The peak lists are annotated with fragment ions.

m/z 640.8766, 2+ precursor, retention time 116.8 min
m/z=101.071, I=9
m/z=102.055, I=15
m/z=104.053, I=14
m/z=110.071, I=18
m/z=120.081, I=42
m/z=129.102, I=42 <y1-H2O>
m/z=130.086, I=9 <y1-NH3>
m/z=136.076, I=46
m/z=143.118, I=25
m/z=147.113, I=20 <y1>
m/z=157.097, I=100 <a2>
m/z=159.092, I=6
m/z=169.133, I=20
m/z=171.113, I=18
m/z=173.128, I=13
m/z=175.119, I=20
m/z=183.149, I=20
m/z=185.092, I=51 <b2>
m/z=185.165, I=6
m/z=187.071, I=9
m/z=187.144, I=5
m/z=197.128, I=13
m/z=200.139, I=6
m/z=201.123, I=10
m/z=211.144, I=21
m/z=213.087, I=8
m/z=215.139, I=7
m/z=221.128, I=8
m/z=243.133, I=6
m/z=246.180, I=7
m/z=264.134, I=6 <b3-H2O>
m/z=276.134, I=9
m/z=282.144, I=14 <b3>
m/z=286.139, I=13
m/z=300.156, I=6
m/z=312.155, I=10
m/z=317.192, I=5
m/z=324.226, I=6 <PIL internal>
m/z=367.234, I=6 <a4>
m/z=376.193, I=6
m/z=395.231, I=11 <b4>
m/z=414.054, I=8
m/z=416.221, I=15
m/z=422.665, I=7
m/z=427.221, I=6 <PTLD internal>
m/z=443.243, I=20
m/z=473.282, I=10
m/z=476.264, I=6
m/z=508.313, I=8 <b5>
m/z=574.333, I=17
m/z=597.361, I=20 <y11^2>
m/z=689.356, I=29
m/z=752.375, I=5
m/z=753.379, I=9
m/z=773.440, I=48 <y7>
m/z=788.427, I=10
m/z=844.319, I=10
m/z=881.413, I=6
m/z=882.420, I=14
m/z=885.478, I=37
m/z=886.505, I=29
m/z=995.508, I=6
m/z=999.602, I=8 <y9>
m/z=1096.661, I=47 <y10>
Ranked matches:
1. SPPILPTLDSLK	near certain, 99%
Modified residues: none | Calculated monoisotopic mass: 1279.7388 Da | Mass error: -0.1 ppm | Share of listed intensity explained: 38% | Bond coverage: 6 of 11

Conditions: Species in the dataset: Homo sapiens and Mus musculus. The enzyme used for digestion was trypsin. MS/MS acquired on Q Exactive.